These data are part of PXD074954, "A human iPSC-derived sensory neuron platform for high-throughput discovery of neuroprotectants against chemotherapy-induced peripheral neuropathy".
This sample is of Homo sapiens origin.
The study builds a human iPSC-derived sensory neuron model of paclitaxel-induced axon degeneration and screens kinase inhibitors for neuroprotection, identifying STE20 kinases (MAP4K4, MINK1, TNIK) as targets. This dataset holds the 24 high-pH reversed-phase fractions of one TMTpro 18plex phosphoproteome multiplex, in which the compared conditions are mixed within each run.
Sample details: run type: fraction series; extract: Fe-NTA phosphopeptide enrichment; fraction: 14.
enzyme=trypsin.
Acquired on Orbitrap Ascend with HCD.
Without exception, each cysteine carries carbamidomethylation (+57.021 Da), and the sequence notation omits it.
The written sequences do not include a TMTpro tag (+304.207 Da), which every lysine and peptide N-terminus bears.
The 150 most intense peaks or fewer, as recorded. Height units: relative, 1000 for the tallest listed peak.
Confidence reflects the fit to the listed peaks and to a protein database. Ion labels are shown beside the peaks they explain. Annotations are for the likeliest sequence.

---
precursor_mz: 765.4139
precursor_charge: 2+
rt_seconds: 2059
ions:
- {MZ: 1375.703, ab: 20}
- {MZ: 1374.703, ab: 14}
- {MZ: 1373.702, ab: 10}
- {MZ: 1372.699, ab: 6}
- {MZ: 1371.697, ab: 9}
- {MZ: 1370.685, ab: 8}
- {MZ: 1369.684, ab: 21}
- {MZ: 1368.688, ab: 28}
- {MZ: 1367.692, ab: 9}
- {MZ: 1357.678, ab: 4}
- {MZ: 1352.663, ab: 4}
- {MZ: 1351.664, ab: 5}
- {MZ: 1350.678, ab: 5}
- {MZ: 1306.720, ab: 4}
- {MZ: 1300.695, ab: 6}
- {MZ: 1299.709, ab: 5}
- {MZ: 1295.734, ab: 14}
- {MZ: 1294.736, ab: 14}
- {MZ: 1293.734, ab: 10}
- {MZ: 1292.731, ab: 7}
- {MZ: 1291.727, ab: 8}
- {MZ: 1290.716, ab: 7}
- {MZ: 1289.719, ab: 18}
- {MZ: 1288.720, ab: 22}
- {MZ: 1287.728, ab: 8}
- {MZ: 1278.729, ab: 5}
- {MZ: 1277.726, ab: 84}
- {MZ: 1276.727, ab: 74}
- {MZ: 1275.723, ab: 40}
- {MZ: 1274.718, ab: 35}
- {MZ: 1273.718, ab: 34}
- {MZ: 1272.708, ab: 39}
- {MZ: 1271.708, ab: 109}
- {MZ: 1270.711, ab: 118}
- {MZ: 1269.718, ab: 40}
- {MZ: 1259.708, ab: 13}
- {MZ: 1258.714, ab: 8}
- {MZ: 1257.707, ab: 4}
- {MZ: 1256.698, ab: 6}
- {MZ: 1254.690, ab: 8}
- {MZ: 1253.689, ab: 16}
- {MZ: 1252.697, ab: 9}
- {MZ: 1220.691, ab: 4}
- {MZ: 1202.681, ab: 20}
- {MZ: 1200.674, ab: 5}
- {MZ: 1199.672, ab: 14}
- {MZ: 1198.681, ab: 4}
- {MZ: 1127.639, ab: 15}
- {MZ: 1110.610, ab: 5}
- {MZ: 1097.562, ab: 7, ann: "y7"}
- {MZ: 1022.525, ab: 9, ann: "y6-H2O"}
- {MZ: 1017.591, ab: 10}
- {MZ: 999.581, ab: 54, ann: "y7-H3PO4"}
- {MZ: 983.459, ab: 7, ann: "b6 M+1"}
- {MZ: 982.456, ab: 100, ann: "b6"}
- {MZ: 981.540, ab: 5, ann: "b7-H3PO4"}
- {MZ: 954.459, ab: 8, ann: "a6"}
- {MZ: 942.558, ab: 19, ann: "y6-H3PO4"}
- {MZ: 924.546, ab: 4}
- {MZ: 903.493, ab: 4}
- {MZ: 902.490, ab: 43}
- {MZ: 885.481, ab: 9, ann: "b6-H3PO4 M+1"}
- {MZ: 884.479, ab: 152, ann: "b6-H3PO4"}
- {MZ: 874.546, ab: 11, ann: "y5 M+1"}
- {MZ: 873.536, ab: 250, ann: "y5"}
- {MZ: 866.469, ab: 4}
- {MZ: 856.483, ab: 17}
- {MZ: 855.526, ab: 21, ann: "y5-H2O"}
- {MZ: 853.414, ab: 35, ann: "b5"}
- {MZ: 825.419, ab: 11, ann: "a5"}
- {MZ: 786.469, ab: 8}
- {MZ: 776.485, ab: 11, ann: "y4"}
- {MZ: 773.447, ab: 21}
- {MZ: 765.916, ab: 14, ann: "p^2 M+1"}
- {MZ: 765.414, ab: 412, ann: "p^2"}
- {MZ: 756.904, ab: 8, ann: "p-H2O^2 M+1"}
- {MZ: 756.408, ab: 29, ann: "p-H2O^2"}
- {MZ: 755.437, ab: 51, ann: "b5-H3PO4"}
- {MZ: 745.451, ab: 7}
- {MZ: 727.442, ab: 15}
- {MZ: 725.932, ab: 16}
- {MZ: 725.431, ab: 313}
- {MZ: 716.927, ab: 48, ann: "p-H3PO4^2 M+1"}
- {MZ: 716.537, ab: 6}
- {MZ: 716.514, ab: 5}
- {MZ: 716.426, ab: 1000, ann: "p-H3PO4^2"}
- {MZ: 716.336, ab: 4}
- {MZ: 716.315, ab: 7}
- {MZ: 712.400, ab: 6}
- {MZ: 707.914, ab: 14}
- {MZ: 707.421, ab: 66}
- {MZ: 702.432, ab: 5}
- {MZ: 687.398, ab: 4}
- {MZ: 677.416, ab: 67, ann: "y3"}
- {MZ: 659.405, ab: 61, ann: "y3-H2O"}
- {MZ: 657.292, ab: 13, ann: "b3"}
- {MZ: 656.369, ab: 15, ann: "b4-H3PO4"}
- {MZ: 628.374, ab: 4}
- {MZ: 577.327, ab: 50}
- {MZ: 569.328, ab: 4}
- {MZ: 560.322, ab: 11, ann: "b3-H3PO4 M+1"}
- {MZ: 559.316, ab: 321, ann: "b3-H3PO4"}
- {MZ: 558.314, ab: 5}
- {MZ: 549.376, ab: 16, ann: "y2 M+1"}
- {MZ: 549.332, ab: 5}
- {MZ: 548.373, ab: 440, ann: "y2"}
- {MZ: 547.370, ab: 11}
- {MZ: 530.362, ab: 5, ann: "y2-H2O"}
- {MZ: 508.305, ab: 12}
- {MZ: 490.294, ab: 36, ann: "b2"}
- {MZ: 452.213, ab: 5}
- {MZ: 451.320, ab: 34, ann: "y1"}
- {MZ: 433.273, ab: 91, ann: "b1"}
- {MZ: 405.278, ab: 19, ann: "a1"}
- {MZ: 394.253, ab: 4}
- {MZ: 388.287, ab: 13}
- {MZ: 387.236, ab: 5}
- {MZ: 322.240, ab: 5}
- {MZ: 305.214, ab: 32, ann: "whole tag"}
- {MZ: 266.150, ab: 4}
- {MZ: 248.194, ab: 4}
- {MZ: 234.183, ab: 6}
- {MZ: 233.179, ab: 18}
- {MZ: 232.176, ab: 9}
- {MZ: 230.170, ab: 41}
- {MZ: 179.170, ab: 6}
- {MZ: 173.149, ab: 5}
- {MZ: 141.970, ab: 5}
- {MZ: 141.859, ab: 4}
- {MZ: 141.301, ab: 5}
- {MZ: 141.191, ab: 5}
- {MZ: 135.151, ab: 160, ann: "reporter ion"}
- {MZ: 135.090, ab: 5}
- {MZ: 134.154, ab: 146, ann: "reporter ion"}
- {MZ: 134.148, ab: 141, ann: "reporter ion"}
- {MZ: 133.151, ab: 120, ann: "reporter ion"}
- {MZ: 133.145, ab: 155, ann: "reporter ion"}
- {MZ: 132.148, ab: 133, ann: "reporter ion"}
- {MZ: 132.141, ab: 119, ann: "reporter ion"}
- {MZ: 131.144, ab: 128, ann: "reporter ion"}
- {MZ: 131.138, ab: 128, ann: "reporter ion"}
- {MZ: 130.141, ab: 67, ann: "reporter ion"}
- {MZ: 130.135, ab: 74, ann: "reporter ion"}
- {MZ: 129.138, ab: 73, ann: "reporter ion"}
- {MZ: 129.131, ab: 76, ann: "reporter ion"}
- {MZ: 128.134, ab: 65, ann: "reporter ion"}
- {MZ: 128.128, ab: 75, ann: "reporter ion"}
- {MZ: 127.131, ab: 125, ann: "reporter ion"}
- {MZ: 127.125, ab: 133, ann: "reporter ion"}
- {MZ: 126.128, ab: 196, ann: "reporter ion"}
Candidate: QGS[+79.9663]PVEPK [0.99]
Calculated monoisotopic mass: 1528.8148 Da
Mass error: -1.0 ppm
Taxon: Homo sapiens
Residues whose order the peaks leave open: none